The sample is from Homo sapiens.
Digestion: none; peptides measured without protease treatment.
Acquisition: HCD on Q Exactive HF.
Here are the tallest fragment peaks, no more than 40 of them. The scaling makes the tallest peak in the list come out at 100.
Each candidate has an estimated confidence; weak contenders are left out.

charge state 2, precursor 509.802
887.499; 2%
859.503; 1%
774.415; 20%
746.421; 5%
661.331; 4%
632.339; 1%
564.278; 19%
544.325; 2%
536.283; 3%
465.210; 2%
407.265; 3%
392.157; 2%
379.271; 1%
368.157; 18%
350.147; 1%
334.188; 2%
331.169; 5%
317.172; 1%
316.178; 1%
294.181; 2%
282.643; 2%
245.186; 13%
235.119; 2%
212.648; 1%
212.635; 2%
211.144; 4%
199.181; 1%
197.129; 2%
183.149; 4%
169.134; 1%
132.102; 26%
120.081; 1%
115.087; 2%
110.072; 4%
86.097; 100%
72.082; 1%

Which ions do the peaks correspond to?
* 72.082 = imm. V
* 86.097 = imm. L/I
* 110.072 = imm. H
* 132.102 = y1
* 169.134 = int PV-CO
* 183.149 = int PI-CO
* 197.129 = int PV
* 211.144 = int PI
* 235.119 = int HP
* 245.186 = y2
* 282.643 = b5^2
* 294.181 = int PVP
* 331.169 = b6^2
* 334.188 = int HPV
* 350.147 = b3-H2O
* 368.157 = b3
* 407.265 = int PVPI
* 465.210 = b4
* 536.283 = a5
* 564.278 = b5
* 661.331 = b6
* 746.421 = a7
* 774.415 = b7
* 859.503 = a8
* 887.499 = b8

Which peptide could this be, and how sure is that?
TEHPVPIIL, very strong

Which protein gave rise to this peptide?
Serine/threonine-protein kinase LMTK2 (LMTK2, Q8IWU2), residues 1314 to 1322.

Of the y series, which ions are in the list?
y1 and y2.